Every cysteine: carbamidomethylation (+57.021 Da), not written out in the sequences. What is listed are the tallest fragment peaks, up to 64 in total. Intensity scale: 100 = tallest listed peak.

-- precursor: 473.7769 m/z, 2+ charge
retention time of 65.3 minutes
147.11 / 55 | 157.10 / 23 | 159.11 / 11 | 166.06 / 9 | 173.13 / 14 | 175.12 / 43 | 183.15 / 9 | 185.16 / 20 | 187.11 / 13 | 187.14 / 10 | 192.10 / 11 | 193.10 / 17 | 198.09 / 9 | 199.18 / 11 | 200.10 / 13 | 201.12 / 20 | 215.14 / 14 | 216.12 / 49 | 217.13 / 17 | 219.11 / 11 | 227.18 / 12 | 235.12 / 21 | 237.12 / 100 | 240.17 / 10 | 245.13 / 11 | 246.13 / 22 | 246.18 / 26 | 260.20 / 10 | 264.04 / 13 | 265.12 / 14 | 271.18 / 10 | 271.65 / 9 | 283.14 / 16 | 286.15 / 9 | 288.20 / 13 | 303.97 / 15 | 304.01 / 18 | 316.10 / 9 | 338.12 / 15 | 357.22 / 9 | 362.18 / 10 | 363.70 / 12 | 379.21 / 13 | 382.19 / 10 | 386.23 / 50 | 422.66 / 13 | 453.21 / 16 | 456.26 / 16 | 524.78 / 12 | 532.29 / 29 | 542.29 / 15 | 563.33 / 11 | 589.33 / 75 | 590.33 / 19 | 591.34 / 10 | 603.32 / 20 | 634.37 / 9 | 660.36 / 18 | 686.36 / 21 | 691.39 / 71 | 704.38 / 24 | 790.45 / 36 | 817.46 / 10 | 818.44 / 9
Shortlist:
1) GVVGAALGFR, 99%
Modifications: none; Molecular formula: C43H71N13O11; Mass error: -0.4 ppm; Matched intensity: 17%; Species: Bos taurus; Neutral mass: 945.539 Da; Order not shown by the fragments: G1-V2, A6-L7, G8-F9
Peak assignments: 157.10 b2, 175.12 y1, 362.18 y3-NH3, 379.21 y3, 563.33 y5, 634.37 y6, 691.39 y7, 790.45 y8

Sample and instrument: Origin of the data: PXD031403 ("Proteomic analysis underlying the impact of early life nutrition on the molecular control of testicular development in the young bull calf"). Taxon: Bos taurus. Sample conditions: material: testes parenchyma. Digestion protease: trypsin. Instrument: Q Exactive (fragmentation by HCD).